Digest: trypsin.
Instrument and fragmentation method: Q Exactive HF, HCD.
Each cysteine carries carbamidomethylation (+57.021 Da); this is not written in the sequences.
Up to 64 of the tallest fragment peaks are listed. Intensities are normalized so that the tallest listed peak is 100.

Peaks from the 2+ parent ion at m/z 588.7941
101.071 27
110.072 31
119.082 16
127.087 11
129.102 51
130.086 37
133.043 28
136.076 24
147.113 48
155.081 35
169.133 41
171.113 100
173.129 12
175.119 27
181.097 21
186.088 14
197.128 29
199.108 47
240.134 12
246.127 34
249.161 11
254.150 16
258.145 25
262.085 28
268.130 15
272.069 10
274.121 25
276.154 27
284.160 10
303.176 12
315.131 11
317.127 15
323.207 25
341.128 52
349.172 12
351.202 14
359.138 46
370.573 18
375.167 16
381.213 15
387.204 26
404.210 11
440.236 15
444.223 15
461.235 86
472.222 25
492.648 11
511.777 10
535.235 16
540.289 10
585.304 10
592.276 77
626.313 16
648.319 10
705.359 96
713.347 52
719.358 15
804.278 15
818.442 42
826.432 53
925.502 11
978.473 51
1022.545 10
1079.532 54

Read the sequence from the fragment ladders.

The precursor m/z of 588.7941 at charge 2+ translates to a neutral mass of 1175.574 Da.

From a start of water plus a proton (19.018), the y ions read from the C-terminal end:
y1 147.113: +128.095 = K
y2 276.154: +129.041 = E
y3 404.210: +128.056 = Q
y4 461.235: +57.025 = G
y5 592.276: +131.041 = M
y6 705.359: +113.083 = L/I
y7 818.442: +113.083 = L/I
y8 978.473: +160.031 = C(+57.02)
From: last y ion; to: whole peptide (MH+); difference: 198.11 = a gap that could be P + T

b fragments, read from the N-terminus, starting with one proton (1.007):
b2 199.108: +198.101 = a gap that could be P + T
b3 359.138: +160.030 = C(+57.02)
b4 472.222: +113.084 = L/I
b5 585.304: +113.082 = L/I

Partial sequence: [gap 198.101]CLLMGQEK. Leu and Ile weigh the same, so both are written L.

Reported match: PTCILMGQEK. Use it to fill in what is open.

PT weighs 198.100, for the gap of 198.101.
The peptide's calculated mass is 1175.568 Da.

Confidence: 99%
Labelled peaks: 101.071 -> imm Q; 129.102 -> y1-H2O; 130.086 -> y1-NH3; 133.043 -> imm C(cam); 147.113 -> y1; 171.113 -> a2; 181.097 -> b2-H2O; 186.088 -> int(GQ); 199.108 -> b2; 246.127 -> int(CI-CO); 258.145 -> y2-H2O; 262.085 -> int(TC); 274.121 -> int(CI); 276.154 -> y2; 315.131 -> int(GQE); 317.127 -> int(MGQ); 341.128 -> b3-H2O; 359.138 -> b3; 375.167 -> int(TCI); 387.204 -> int(CIL); 404.210 -> y3; 461.235 -> y4; 472.222 -> b4; 585.304 -> b5; 592.276 -> y5; 705.359 -> y6; 818.442 -> y7; 978.473 -> y8